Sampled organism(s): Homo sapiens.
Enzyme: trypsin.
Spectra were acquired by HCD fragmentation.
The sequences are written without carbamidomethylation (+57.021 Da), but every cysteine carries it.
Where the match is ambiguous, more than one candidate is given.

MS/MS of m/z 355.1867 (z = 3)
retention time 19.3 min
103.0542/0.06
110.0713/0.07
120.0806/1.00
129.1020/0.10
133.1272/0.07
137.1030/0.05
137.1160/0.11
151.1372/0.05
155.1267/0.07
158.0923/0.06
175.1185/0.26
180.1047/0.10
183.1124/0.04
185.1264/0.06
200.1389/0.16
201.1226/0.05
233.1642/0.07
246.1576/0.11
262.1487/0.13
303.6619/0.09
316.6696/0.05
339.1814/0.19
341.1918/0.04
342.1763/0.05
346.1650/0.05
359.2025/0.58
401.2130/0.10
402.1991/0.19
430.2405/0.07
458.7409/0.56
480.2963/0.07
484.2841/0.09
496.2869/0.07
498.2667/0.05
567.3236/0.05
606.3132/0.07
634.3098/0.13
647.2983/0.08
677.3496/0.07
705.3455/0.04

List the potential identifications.
FLRGCAPSR 99%

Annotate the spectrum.
120.0806: imm. F; 158.0923: y1-NH3; 175.1185: y1; 180.1047: y3++; 233.1642: a2; 262.1487: y2; 341.1918: y3-H2O; 342.1763: y3-NH3; 359.2025: y3; 402.1991: y7++; 430.2405: y4; 458.7409: y8++; 606.3132: a5; 634.3098: b5; 677.3496: a6; 705.3455: b6

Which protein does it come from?
Thioredoxin reductase 2, mitochondrial (TXNRD2, Q9NNW7), residues 275 to 283.

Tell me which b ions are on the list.
b5 and b6.

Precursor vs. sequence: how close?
-1.0 ppm, based on a calculated m/z of 355.1870.

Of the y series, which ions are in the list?
y1, y2, y3, y4, y7 and y8.